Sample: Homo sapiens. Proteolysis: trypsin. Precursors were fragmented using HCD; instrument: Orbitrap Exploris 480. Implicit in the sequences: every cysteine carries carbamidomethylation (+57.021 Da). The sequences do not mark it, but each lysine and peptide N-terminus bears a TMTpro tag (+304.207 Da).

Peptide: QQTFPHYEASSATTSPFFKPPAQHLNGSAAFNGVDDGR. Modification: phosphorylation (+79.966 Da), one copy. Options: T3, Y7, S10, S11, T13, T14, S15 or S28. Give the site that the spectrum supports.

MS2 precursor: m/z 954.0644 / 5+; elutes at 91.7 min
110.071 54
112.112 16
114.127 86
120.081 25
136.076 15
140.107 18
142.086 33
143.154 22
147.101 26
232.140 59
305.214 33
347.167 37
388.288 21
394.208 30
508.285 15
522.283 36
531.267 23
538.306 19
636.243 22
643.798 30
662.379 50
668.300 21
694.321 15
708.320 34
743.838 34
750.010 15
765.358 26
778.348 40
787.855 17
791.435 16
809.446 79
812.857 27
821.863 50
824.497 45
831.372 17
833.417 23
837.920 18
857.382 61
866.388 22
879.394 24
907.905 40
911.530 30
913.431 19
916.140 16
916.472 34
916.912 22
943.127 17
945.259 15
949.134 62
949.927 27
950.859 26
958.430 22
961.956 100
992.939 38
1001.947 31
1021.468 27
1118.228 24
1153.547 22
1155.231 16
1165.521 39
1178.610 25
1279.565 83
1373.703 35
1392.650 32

Position of the modification: Y7. Written out: QQTFPHY[Phospho]EASSATTSPFFKPPAQHLNGSAAFNGVDDGR. Take b7^2+ at 643.798, b8^2+ at 708.320 and b9^2+ at 743.838: this evidence fits Y7 and not S10. The site that agrees with b6^2+ at 522.283, b3 at 662.379 and b4 at 809.446 is Y7 and not T3. With the modification on Y7 there is a fit to b7^2+ at 643.798, b8^2+ at 708.320 and b9^2+ at 743.838; with it on S11 there is not.

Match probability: 99%
Peaks accounted for: imm(H) 110.071 | imm(F) 120.081 | imm(Y) 136.076 | y2 232.140 | cleaved tag 305.214 | y3 347.167 | PPAQ internal 394.208 | b6^2+ 522.283 | PPAQH internal 531.267 | b7^2+ 643.798 | b3 662.379 | b8^2+ 708.320 | b9^2+ 743.838 | y15^2+ 765.358 | b10-18^2+ 778.348 | b4-18 791.435 | b4 809.446 | b11-18^2+ 821.863 | PFFK internal 824.497 | b12-18^2+ 857.382 | b12^2+ 866.388 | y8 879.394 | b13-18^2+ 907.905 | y18^2+ 913.431 | y23^3+ 916.140 | y23^3+ M+1 916.472 | b13^2+ 916.912 | b14-18^2+ 958.430 | y19^2+ 961.956 | b15-18^2+ 1001.947 | y10 1021.468 | y12 1165.521 | y13 1279.565 | y23^2+ 1373.703 | y14 1392.650